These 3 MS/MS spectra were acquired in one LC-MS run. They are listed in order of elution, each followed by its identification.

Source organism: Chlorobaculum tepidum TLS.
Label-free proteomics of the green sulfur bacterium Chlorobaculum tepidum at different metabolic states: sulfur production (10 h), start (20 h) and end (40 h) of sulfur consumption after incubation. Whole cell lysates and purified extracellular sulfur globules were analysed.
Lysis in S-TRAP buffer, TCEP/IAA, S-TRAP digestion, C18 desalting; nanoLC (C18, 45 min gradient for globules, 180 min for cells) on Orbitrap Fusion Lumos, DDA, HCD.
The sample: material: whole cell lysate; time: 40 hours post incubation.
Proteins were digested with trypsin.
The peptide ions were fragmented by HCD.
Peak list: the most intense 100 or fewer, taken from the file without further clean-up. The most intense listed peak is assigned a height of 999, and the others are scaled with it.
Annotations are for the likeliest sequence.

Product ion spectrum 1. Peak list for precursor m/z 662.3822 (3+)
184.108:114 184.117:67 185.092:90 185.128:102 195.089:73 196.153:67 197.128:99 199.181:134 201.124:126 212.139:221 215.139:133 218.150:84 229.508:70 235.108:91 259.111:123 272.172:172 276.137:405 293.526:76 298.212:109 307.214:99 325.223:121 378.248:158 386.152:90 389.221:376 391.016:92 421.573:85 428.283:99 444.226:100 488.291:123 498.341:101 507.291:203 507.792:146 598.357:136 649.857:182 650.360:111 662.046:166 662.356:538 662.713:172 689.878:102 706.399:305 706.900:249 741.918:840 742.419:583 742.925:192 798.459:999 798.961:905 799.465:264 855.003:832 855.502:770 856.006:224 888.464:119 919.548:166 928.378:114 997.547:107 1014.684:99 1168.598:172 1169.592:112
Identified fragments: 498.341: y4+, 378.248: y6++, 507.291: y8++, 649.857: y11++, 706.399: y12++, 741.918: y13++, 798.459: y14++, 855.003: y15++, 276.137: b2+, 389.221: b3+, 1168.598: y10-NH3+, 212.139: b2-CH4SO+, 259.111: b2-NH3+, 325.223: b3-CH4SO+, 662.046: parent+++, 185.128: IA internal, 298.212: LIA internal, 507.792: y8++ 13C, 650.360: y11++ 13C, 706.900: y12++ 13C, 742.419: y13++ 13C, 742.925: y13++ 13C2, 798.961: y14++ 13C, 799.465: y14++ 13C2, 855.502: y15++ 13C, 856.006: y15++ 13C2, 1169.592: y10-NH3+ 13C
Top candidate: M(ox)KLIALIGDEETRPLIR as its M+1 isotope
Confidence: 0.99
Modified residues: oxidation on M1
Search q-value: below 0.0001
Residues whose order the peaks leave open: M1-K2, I7-D9, T12-R13, P14-R17

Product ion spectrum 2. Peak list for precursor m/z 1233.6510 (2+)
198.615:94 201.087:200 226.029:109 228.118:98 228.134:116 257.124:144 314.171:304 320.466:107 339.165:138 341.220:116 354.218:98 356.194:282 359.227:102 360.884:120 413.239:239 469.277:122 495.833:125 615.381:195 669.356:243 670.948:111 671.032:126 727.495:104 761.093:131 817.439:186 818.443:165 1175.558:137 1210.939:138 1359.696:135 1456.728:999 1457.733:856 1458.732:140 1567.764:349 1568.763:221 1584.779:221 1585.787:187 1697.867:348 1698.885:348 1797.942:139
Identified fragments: 615.381: y5+, 817.439: y7+, 1175.558: y10+, 1456.728: y13+, 1584.779: y14+, 1697.867: y15+, 201.087: b2+, 314.171: b3+, 413.239: b4+, 669.356: b6+, 1567.764: y14-NH3+, 228.134: VQ internal, 257.124: QQ internal, 341.220: LVQ internal, 356.194: VQQ internal, 469.277: LVQQ internal, 818.443: y7+ 13C, 1457.733: y13+ 13C, 1458.732: y13+ 13C2, 1568.763: y14-NH3+ 13C, 1585.787: y14+ 13C
Top candidate: AELVQQVIQPALENDSDVILDR as its M+1 isotope
Confidence: 0.99
Modified residues: none
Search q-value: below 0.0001
Residues whose order the peaks leave open: A1-E2, P10-L12, E13-D15, S16-D17, V18-R22

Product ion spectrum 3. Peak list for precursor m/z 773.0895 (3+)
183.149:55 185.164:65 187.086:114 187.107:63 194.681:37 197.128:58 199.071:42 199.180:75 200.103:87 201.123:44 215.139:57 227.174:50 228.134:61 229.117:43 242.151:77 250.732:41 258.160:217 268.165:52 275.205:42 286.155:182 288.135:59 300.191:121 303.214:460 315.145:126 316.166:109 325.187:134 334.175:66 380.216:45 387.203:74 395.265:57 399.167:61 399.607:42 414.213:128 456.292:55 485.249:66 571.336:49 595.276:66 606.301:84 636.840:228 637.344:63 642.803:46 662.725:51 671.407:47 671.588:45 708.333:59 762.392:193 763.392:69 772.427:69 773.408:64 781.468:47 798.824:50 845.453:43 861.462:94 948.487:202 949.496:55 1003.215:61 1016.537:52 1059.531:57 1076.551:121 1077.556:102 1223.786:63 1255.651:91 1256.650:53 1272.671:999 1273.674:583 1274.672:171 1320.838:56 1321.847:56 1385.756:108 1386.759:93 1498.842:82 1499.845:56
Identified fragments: 303.214: y2+, 606.301: y5+, 762.392: y7+, 861.462: y8+, 948.487: y9+, 1076.551: y10+, 1272.671: y12+, 636.840: y12++, 1385.756: y13+, 1498.842: y14+, 286.155: b2+, 414.213: b3+, 485.249: b4+, 1059.531: y10-NH3+, 1255.651: y12-NH3+, 258.160: a2+, 187.107: SV internal, 197.128: PV internal, 199.180: LL-CO internal, 200.103: QA internal, 227.174: LL internal, 228.134: VQ internal, 300.191: SVL internal, 315.145: WQ internal, 316.166: FSV-H2O internal, 325.187: PVQ internal, 334.175: FSV internal, 387.203: VGVM internal, 637.344: y12++ 13C, 763.392: y7+ 13C, 949.496: y9+ 13C, 1077.556: y10+ 13C, 1256.650: y12-NH3+ 13C, 1273.674: y12+ 13C, 1274.672: y12+ 13C2, 1386.759: y13+ 13C, 1499.845: y14+ 13C
Top candidate: VWQAFSVLLPVQSVGVMGDKR as its M+1 isotope
Confidence: 0.99
Modified residues: none
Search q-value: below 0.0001
Residues whose order the peaks leave open: V1-W2, F5-V7, P10-V11, G15-V16, M17-D19, K20-R21